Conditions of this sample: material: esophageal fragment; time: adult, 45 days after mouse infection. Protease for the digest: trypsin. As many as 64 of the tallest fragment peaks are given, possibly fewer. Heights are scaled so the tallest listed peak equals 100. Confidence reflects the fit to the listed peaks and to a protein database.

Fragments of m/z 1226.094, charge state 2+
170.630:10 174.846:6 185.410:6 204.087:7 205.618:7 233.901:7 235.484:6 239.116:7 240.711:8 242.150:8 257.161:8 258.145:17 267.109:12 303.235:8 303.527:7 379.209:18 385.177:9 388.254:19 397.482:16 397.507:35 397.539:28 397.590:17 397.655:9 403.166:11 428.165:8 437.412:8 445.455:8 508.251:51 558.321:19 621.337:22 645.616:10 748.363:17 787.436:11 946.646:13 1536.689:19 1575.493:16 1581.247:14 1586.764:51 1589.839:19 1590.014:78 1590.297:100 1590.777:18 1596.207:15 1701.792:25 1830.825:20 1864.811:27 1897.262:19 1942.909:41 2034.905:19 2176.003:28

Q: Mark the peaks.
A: 242.15 b2 | 257.16 y2-H2O | 258.15 y2-NH3 | 379.21 b3 | 388.25 y3 | 508.25 b4 | 621.34 b5 | 787.44 y7 | 1536.69 b13 | 1586.76 y14 | 1701.79 y15 | 1830.83 y16 | 1864.81 b16

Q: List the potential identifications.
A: IQHEIEDAEERADQAEQALQK - 0.99

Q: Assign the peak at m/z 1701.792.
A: m/z 1701.792 = y15; the last 15 residues (DAEERADQAEQALQK), charge 1+.

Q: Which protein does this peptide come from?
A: Paramyosin (A0A3Q0KIP4), residues 1885 to 1905; it is shared, with other genes numbering 2.

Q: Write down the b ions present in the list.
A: b2, b3, b4, b5, b13 and b16.

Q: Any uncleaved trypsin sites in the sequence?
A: 1 (after R11).